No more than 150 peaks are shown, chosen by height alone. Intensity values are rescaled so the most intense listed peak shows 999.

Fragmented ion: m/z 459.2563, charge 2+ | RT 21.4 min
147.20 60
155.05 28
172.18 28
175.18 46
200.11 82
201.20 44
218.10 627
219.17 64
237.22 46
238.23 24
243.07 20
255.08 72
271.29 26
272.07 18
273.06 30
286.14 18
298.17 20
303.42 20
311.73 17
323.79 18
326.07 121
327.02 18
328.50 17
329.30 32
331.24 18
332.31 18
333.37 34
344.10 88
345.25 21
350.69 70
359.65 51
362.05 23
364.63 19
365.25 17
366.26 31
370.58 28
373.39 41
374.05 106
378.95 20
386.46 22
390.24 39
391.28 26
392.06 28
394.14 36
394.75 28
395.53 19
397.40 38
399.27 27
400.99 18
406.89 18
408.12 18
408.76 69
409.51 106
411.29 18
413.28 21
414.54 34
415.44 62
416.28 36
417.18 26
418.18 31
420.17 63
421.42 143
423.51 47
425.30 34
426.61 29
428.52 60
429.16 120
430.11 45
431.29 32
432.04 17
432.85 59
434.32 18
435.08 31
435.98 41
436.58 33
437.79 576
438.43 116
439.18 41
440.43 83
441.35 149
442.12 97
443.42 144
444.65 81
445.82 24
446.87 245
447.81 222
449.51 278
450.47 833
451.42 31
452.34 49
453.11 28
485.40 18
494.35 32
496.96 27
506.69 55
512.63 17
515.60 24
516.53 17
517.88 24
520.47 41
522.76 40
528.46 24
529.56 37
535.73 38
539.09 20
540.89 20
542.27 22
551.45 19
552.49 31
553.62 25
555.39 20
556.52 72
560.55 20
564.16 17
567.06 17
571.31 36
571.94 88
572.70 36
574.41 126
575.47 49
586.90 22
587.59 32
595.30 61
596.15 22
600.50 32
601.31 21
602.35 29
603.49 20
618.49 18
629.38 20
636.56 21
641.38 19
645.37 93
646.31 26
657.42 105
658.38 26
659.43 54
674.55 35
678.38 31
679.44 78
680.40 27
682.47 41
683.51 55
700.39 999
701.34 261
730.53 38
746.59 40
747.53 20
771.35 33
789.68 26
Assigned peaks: 218.10 y2, 574.41 y5, 645.37 y6, 409.51 y8^2, 273.06 b3, 344.10 b4, 700.39 b7, 771.35 b8, 200.11 y2-H2O, 255.08 b3-H2O, 326.07 b4-H2O, 439.18 b5-H2O, 450.47 p-H2O^2, 575.47 y5 isotope, 646.31 y6 isotope, 701.34 b7 isotope
First choice: (+43.01)-GATAIKDAK - 85%
PTMs: carbamylation on the N-terminus | Monoisotopic mass: 916.4978 Da | Explained intensity: 36% | Source protein: Phosphoglycerate mutase 2 (Pgam2, O70250) | Protein positions: 41-49 | Organism: Mus musculus | Precursor neutral mass: 916.498 Da | Residues the ladder does not order: A2-T3, I5-D7

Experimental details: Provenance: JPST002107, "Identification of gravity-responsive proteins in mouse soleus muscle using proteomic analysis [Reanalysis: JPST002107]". Derived from Mus musculus. The sample: strain: C57BL/6J; material: soleus muscle; treatment: hypergravity. Digest: trypsin. The mass spectrometer used for acquisition was LTQ Orbitrap Elite. Fragment m/z values are accurate only to about 0.5.